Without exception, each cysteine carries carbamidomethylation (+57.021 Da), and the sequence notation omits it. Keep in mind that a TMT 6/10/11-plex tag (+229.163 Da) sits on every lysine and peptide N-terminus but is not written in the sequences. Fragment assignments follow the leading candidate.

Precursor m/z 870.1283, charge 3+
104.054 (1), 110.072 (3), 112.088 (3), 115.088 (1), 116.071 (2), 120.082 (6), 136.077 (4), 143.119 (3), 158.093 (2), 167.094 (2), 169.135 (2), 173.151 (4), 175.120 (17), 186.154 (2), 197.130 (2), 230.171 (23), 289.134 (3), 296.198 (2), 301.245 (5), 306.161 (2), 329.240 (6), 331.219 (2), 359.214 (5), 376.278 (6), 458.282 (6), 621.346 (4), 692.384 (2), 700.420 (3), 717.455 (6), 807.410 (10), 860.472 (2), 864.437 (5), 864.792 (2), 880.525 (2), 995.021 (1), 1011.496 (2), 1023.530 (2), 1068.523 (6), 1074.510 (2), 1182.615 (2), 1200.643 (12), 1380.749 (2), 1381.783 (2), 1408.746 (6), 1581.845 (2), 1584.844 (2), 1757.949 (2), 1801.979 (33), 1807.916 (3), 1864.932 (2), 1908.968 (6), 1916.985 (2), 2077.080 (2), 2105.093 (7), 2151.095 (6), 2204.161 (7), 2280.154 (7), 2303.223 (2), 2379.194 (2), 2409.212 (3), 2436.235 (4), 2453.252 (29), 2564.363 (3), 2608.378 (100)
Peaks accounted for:
104.054  imm. M
112.088  imm. R-NH3
120.082  imm. F
136.077  imm. Y
158.093  y1-NH3
169.135  PV-CO internal
175.120  y1
197.130  PV internal
230.171  whole tag
289.134  y2-NH3
296.198  PVV internal
301.245  a1
306.161  y2
329.240  b1
458.282  b2
621.346  b3
692.384  b4
700.420  y6
807.410  b5
864.437  b6
1011.496  b7
1068.523  b8
1200.643  y11
1380.749  a11
1408.746  b11
1801.979  y17
1807.916  b15
1908.968  b16
2105.093  b18
2151.095  y20
2204.161  b19
2280.154  y21
2303.223  b20
2608.378  precursor
First choice: VEYADGFGLARPSNTTPVVVMR
Match probability: 99%
Other possibilities: none
Modified residues: only the fixed ones
Chemical formula: C113[13C]4H187N30[15N]O34S
Precursor error: -2.0 ppm
Matched intensity: 74%
Neutral mass: 2607.363 Da
Stretches of unproven order: L9-R11, P12-T15, P17-V18

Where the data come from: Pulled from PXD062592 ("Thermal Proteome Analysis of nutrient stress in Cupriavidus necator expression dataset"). Taxonomy: Cupriavidus necator H16. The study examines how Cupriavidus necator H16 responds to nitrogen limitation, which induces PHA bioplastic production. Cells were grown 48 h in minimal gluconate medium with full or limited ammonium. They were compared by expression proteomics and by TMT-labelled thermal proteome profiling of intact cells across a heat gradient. Sample details: strain: H16; material: cells. Protease: trypsin. The spectra were recorded on Q Exactive. The peak lists were processed by MaxQuant, which moves fragments of known charge to their 1+ m/z.